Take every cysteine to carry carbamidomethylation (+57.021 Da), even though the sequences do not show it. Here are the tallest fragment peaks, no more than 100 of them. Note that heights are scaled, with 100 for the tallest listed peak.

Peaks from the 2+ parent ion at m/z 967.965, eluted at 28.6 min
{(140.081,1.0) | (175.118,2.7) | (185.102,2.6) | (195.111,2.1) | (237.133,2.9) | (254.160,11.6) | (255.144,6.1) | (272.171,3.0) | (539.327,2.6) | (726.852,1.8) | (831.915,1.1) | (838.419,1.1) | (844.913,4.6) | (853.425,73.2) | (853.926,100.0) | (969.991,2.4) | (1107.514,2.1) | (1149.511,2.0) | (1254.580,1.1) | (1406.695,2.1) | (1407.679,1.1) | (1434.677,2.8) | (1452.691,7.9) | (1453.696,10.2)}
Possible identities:
1. GGDPRPTFSCSFSPGLPR | 90%
Theoretical neutral mass: 1933.9105 Da
Cleavages seen: 7 of 17
Stretches of unproven order: G1-D3, P4-R5, P6-T7, S9-S13, P14-L16
Explained peaks: 175.12 (y1) | 254.16 (y2-H2O) | 255.14 (y2-NH3) | 272.17 (y2) | 539.33 (y5) | 726.85 (y13++) | 844.91 (y15-NH3++) | 853.43 (y15++) | 853.93 (y15++ isotope) | 1107.51 (y10) | 1254.58 (y11) | 1434.68 (y13-H2O) | 1452.69 (y13) | 1453.70 (y13 isotope)

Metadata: Taxon: Homo sapiens. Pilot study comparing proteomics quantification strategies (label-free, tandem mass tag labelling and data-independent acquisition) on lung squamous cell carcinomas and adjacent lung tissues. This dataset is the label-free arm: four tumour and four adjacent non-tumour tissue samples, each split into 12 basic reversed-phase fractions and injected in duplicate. The sample: material: lung tissue; clinical group: adjacent non-tumor lung; method: label-free LC-MS/MS, Q Exactive, basic reversed-phase fractionation; fraction: bRPLC fraction 12. Proteins were proteolysed with trypsin. The fragmentation method was HCD.